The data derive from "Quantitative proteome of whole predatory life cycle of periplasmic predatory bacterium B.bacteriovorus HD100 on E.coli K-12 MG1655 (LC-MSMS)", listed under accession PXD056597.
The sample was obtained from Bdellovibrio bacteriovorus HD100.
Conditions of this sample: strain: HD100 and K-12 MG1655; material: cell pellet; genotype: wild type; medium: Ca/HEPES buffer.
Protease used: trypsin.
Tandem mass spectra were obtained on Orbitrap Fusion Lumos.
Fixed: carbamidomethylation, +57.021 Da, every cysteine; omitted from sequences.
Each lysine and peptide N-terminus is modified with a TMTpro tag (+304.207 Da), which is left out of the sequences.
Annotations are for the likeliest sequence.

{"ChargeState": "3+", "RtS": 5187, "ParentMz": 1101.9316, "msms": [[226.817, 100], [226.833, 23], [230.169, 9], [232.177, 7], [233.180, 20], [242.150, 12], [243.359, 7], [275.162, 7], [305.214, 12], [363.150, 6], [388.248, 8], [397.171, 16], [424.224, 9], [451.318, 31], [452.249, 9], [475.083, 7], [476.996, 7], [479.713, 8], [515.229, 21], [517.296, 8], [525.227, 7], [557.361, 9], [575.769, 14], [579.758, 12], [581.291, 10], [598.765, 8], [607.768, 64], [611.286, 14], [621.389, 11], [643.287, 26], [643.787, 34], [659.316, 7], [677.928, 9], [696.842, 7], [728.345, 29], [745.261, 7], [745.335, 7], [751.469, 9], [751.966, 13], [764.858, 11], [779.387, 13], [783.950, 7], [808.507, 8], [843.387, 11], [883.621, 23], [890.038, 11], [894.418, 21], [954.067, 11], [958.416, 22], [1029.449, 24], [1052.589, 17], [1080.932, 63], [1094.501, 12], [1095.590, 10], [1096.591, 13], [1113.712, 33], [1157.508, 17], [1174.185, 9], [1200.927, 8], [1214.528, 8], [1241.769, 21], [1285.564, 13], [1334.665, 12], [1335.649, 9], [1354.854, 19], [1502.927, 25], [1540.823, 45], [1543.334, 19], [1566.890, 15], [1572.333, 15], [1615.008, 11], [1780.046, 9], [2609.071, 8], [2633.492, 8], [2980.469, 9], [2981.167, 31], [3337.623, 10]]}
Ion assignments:
451.318 y1+
883.621 y2+
1113.712 y4+
557.361 y4++
1241.769 y5+
621.389 y5++
1354.854 y6+
677.928 y6++
751.469 y7++
1615.008 y8+
452.249 b1+
581.291 b2+
843.387 b4+
958.416 b5+
1029.449 b6+
1157.508 b7+
1214.528 b8+
1285.564 b9+
517.296 b2-CH4SO+
779.387 b4-CH4SO+
894.418 b5-CH4SO+
242.150 int(GAL)
424.224 int(YLF)
305.214 cleaved tag
751.966 y7++ isotope
First choice: M[+15.9949]EFDDAQGALGAYLFLQTEKK
Confidence in the match: 99%
Monoisotopic mass: 3302.7679 Da
Matched intensity: 30%
Cleavages seen: 15 of 20
Species: Bdellovibrio bacteriovorus
Observed mass: 3302.773 Da
Residues whose order the peaks leave open: F3-D4, L10-Y13, T18-E19